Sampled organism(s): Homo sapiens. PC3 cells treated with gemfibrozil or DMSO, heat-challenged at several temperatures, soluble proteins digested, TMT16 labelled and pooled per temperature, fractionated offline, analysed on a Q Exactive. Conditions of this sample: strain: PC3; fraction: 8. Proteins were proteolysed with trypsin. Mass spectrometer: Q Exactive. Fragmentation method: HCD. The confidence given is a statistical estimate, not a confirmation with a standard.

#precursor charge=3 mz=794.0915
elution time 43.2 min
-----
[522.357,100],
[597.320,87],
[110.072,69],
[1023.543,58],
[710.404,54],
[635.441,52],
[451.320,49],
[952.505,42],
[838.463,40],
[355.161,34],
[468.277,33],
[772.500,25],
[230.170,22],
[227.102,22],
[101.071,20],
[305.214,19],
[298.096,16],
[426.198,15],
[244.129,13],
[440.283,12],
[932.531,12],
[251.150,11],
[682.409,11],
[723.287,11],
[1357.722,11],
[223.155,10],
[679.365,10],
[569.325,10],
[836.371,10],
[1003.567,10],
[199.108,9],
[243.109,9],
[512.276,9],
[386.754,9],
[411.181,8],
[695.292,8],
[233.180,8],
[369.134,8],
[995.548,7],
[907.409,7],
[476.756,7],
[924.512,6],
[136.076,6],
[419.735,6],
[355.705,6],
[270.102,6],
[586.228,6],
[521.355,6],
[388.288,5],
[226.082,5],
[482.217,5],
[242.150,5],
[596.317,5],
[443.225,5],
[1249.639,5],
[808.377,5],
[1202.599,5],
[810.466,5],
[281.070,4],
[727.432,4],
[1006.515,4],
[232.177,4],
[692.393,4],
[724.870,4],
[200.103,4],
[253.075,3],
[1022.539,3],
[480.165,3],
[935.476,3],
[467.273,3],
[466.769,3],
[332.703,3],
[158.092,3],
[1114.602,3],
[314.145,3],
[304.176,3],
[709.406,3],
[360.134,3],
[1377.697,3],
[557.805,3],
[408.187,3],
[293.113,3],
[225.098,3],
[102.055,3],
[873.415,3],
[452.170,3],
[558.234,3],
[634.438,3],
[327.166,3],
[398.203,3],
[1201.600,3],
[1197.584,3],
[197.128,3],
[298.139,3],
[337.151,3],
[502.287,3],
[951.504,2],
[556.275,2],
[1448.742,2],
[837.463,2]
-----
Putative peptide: [+304.2071]-YEIQNAPEQAC[+57.0215]HLAK[+304.2071], probability 99%
Modified residues: a TMTpro tag on the N-terminus, carbamidomethylation on C11 and a TMTpro tag on K15; Formula: C92[13C]14H168N24[15N]4O31S; Mass error: +1.0 ppm; Matched intensity: 83%; Bonds covered: 13 of 14; Protein match: 14-3-3 protein gamma (YWHAG, P61981); Protein's organism: Homo sapiens; Peptide ends: one end was not made by the enzyme; Residues the ladder does not order: P7-E8
Ion assignments:
451.320  y1
522.357  y2
635.441  y3
772.500  y4
386.754  y4^2
932.531  y5
466.769  y5^2
1003.567  y6
502.287  y6^2
1357.722  y9
679.365  y9^2
468.277  b1
597.320  b2
710.404  b3
838.463  b4
952.505  b5
1023.543  b6
1249.639  b8
1377.697  b9
1448.742  b10
873.415  b12^2
1114.602  y7-NH3
557.805  y7-NH3^2
692.393  b3-H2O
935.476  b5-NH3
1006.515  b6-NH3
440.283  a1
569.325  a2
682.409  a3
810.466  a4
924.512  a5
995.548  a6
199.108  int. PE-CO
200.103  int. QA
223.155  int. HL-CO
227.102  int. PE
242.150  int. IQ
243.109  int. QN
251.150  int. HL
270.102  int. C[+57.0215]H-CO
298.096  int. C[+57.0215]H
298.139  int. APE
314.145  int. QNA
337.151  int. PEQ-H2O
355.161  int. PEQ
360.134  int. QAC[+57.0215]
369.134  int. AC[+57.0215]H
411.181  int. C[+57.0215]HL
426.198  int. APEQ
482.217  int. AC[+57.0215]HL
586.228  int. PEQAC[+57.0215]
723.287  int. PEQAC[+57.0215]H
101.071  immonium Q
102.055  immonium E
110.072  immonium H
136.076  immonium Y
305.214  tag ion
467.273  y5^2 M+1